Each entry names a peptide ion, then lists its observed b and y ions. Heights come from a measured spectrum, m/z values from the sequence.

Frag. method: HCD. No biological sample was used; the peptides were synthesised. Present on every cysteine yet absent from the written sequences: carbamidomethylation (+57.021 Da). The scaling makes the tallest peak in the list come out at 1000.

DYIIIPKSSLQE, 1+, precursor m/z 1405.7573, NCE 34
```
[276.1190:40] (y2)
[279.0975:310] (b2)
[389.2031:10] (y3)
[392.1816:990] (b3)
[476.2351:10] (y4)
[505.2657:440] (b4)
[563.2672:30] (y5)
[618.3497:50] (b5)
[691.3621:50] (y6)
[788.4149:1000] (y7)
[901.4989:140] (y8)
[930.5295:30] (b8)
[1014.5830:30] (y9)
[1017.5615:30] (b9)
[1130.6456:10] (b10)
```

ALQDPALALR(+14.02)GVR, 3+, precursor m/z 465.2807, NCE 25
```
[175.1190:20] (y1)
[185.1284:110] (b2)
[313.1870:20] (b3)
[343.2270:30] (y6^2)
[399.7690:10] (y7^2)
[428.2140:20] (b4)
[435.2876:30] (y8^2)
[483.8140:950] (y9^2)
[541.3275:480] (y10^2)
[605.3568:1000] (y11^2)
[661.8988:20] (y12^2)
```

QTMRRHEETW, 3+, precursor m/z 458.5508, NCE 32
```
[205.0972:520] (y1)
[306.1448:150] (y2)
[337.1818:30] (b5^2)
[405.7112:50] (b6^2)
[470.2325:230] (b7^2)
[534.7538:1000] (b8^2)
[572.7695:80] (y8^2)
[585.2776:640] (b9^2)
[623.2933:320] (y9^2)
[673.3563:60] (b5)
```

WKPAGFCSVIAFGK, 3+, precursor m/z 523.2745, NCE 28
```
[147.1128:50] (y1)
[204.1343:210] (y2)
[268.1656:60] (y5^2)
[315.1815:140] (b2)
[317.6998:20] (y6^2)
[344.1843:90] (b6^2)
[351.2027:330] (y3)
[422.2398:530] (y4)
[424.1996:90] (b7^2)
[441.2311:160] (y8^2)
[467.7156:40] (b8^2)
[514.7653:30] (y9^2)
[517.2498:30] (b9^2)
[535.3239:1000] (y5)
[540.2929:80] (b5)
[627.3210:350] (y12^2)
[634.3923:330] (y6)
[687.3613:180] (b6)
[691.3685:150] (y13^2)
[721.4243:810] (y7)
[847.3920:60] (b7)
[881.4550:230] (y8)
[934.4240:100] (b8)
[1033.4924:80] (b9)
[1085.5448:50] (y10)
[1156.5819:20] (y11)
```

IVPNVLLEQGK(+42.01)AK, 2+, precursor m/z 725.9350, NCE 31
```
[147.1128:70] (y1)
[213.1598:130] (b2)
[218.1499:80] (y2)
[388.2554:60] (y3)
[424.2554:300] (b4)
[445.2769:190] (y4)
[464.7767:10] (y8^2)
[523.3239:20] (b5)
[573.3355:250] (y5)
[619.8588:1000] (y11^2)
[636.4079:20] (b6)
[669.3930:50] (y12^2)
[702.3781:540] (y6)
[815.4622:830] (y7)
[928.5462:810] (y8)
[1027.6146:380] (y9)
[1141.6576:220] (y10)
[1238.7103:460] (y11)
```

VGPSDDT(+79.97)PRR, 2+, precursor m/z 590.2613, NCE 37
```
[157.0972:400] (b2)
[175.1190:1000] (y1)
[428.2728:940] (y3)
[456.2089:310] (b5)
[512.2164:310] (y8^2)
[540.7271:550] (y9^2)
[609.2869:270] (y4)
[724.3138:360] (y5)
```